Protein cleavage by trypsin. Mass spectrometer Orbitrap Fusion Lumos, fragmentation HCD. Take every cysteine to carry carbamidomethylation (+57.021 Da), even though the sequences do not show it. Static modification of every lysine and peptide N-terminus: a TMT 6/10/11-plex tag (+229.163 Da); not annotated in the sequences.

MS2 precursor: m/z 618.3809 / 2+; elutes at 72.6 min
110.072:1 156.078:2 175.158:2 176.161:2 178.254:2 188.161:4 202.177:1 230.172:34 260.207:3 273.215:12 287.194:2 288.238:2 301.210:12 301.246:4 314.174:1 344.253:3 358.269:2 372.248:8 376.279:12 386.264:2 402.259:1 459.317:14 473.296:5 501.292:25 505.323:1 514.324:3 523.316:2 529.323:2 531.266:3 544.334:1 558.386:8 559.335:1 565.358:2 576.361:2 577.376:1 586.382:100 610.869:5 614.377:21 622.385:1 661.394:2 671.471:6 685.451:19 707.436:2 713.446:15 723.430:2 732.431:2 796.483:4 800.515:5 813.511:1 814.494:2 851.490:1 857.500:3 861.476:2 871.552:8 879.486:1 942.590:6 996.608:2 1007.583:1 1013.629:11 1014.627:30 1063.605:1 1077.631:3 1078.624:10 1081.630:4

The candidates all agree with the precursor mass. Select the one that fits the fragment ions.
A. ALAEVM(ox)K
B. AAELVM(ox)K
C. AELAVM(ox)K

Candidate B. Count the b and y ions that match: 6 for A, 8 for B and 6 for C.

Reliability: 99%
What each peak is:
376.279  y1
523.316  y2
622.385  y3
301.210  b1
372.248  b2
501.292  b3
614.377  b4
713.446  b5
358.269  y1-H2O
459.317  y2-CH4SO
558.386  y3-CH4SO
671.471  y4-CH4SO
800.515  y5-CH4SO
871.552  y6-CH4SO
796.483  b6-CH4SO
273.215  a1
344.253  a2
473.296  a3
586.382  a4
685.451  a5
314.174  int AEL
230.172  intact tag